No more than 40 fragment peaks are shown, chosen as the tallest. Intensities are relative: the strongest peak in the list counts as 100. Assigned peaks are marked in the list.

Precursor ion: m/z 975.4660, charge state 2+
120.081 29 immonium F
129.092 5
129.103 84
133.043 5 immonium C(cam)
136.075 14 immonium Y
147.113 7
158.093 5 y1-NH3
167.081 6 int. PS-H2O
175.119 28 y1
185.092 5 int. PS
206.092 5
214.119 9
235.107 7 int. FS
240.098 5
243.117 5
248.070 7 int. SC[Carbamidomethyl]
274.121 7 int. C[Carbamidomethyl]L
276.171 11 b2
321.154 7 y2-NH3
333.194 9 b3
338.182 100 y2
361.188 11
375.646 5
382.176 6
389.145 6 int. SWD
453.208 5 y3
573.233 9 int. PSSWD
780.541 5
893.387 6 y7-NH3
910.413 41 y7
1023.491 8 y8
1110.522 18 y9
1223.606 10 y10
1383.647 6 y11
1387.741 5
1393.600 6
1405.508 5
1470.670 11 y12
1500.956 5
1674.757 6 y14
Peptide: FKGFSC[Carbamidomethyl]LSLPSSWDYR
Confidence: 99%
Formula: C90H128N22O25S
Theoretical neutral mass: 1948.9142 Da
Explained intensity: 69%
Bonds covered: 11 of 15

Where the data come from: Recorded for this sample: run type: standard. Fragmented using HCD. Sample: chemically synthesised peptides.